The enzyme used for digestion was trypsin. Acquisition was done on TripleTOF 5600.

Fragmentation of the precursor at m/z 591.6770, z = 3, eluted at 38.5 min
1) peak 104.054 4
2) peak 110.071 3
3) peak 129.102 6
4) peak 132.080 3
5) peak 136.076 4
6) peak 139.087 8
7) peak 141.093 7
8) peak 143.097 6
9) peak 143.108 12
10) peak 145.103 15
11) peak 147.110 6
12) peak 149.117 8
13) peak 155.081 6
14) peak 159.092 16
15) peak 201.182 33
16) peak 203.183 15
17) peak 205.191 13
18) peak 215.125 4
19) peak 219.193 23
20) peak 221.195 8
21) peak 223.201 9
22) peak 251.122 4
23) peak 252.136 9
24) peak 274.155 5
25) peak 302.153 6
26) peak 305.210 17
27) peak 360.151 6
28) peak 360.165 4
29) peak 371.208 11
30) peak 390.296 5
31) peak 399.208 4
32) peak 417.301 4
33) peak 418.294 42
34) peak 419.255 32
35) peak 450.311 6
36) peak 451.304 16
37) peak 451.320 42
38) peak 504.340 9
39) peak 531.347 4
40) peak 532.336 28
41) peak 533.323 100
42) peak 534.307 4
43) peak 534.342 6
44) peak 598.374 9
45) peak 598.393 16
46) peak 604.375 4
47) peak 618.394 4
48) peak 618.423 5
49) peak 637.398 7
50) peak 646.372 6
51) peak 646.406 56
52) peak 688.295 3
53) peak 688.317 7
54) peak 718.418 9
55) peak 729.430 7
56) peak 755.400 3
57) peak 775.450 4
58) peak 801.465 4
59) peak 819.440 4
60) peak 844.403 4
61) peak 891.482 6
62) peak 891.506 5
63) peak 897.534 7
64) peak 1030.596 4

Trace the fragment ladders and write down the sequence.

The precursor at m/z 591.6770, charge 3+, has a neutral mass of 1772.009 Da.

y fragments, read from the C-terminus, starting with one water and one proton (19.018):
y1 451.320: +432.302 = K(+304.21)
y2 598.393: +147.073 = F
y3 729.430: +131.037 = M
Last y -> MH+ (whole peptide): 1043.59 = an unresolved gap

The b series is read from the N-terminus and starts from a proton (1.007):
b1 418.294: +417.287 = L/I with the terminal +304.21
b2 533.323: +115.029 = D
b3 646.406: +113.083 = L/I
b ion 897.534: +251.128 = an unresolved gap

Given the precursor mass, the b ion at 897.534 and the y ion at 729.430 break bonds that are 147.06 apart: F

From these steps alone: [iTRAQ8plex]-LDL<251.128>FMFK[iTRAQ8plex]. Mass does not tell L from I, so L stands for either.

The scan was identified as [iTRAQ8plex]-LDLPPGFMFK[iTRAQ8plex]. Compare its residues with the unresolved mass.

251.128 = PPG (calculated 251.127)
Calculated mass 1772.016 Da; observed 1772.009 Da.

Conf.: 99%
Matched peaks: 533.323 -> b2, 646.406 -> b3, 451.320 -> y1, 418.294 -> b1, 598.393 -> y2, 252.136 -> int PPG, 897.534 -> b6, 729.430 -> y3, 390.296 -> a1, 618.423 -> a3, 104.054 -> imm. M